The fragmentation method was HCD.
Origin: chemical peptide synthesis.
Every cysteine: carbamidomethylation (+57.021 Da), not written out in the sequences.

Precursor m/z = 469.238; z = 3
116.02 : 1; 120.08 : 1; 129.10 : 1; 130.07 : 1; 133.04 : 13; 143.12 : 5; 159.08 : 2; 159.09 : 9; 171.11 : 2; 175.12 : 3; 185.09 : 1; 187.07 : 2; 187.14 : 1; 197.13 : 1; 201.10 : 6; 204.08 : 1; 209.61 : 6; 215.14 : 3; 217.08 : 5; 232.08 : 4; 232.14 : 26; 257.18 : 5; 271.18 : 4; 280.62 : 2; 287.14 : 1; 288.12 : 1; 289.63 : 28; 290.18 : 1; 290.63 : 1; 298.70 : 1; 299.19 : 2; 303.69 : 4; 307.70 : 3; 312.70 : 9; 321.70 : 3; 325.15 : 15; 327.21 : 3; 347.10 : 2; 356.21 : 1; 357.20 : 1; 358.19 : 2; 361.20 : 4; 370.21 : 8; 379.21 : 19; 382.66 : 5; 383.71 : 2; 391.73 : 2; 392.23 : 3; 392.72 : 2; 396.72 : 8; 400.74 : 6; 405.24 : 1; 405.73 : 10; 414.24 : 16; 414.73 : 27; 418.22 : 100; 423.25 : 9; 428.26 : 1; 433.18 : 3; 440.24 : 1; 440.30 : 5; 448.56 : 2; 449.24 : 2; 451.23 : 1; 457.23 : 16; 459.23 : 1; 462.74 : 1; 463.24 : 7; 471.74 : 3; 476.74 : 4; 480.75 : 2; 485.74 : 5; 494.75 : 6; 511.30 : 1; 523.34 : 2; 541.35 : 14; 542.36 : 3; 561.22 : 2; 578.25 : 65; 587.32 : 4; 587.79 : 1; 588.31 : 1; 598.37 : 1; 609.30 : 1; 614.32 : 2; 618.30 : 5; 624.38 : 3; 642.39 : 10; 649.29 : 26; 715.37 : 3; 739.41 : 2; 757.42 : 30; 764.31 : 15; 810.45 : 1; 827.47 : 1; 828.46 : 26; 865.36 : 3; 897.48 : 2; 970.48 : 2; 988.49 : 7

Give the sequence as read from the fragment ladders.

Since the precursor at m/z 469.238 has charge 3+, its neutral mass is 1404.692 Da.

Stepping through the y ions from the C-terminus, beginning from water plus a proton (19.018):
y1 175.12: +156.10 = R
y2 232.14: +57.02 = G
y3 418.22: +186.08 = W
y4 578.25: +160.03 = C(+57.02)
y5 649.29: +71.04 = A
y6 764.31: +115.02 = D
y7 865.36: +101.05 = T
Delta mass, final y ion to intact peptide (MH+): 540.34 = a gap (residues unknown)

The b series goes from the N-terminus, and its starting value is a proton (1.007):
b2 171.11: +170.10 = a gap consistent with A + V, or G + L/I
b3 327.21: +156.10 = R
b4 440.30: +113.09 = L/I
b5 541.35: +101.05 = T
b6 642.39: +101.04 = T
b7 757.42: +115.03 = D
b8 828.46: +71.04 = A
b9 988.49: +160.03 = C(+57.02)
(MH+ - H2O) less the final b ion: 399.20 = a gap (residues unknown)

Reading, N- to C-terminus: <gap 170.10>RLTTDACWGR (unresolved stretches are given as masses). Mass does not tell L from I, so L stands for either.

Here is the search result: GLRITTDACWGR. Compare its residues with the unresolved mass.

The gap of 170.10 is GL, calculated 170.106.
The peptide's calculated mass is 1404.693 Da.

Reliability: confident
Peak annotations:
- 175.12: y(1)+
- 232.14: y(2)+
- 418.22: y(3)+
- 209.61: y(3)++
- 578.25: y(4)+
- 289.63: y(4)++
- 649.29: y(5)+
- 325.15: y(5)++
- 764.31: y(6)+
- 382.66: y(6)++
- 865.36: y(7)+
- 433.18: y(7)++
- 618.30: y(10)++
- 171.11: b(2)+
- 327.21: b(3)+
- 440.30: b(4)+
- 541.35: b(5)+
- 271.18: b(5)++
- 642.39: b(6)+
- 321.70: b(6)++
- 757.42: b(7)+
- 379.21: b(7)++
- 828.46: b(8)+
- 414.73: b(8)++
- 988.49: b(9)+
- 494.75: b(9)++
- 587.79: b(10)++
- 201.10: y(3)-NH3++
- 561.22: y(4)-NH3+
- 609.30: y(10)-H2O++
- 523.34: b(5)-H2O+
- 624.38: b(6)-H2O+
- 312.70: b(6)-H2O++
- 739.41: b(7)-H2O+
- 370.21: b(7)-H2O++
- 810.45: b(8)-H2O+
- 405.73: b(8)-H2O++
- 970.48: b(9)-H2O+
- 485.74: b(9)-H2O++
- 143.12: a(2)+
- 463.24: precursor-H2O+++
- 159.08: DA-CO internal
- 187.07: DA internal
- 187.14: IT-CO internal
- 197.13: IT-H2O internal
- 204.08: AC-CO internal
- 215.14: IT internal
- 217.08: TD internal
- 232.08: AC internal
- 288.12: TDA internal
- 347.10: DAC internal
- 133.04: immonium C(cam)
- 159.09: immonium W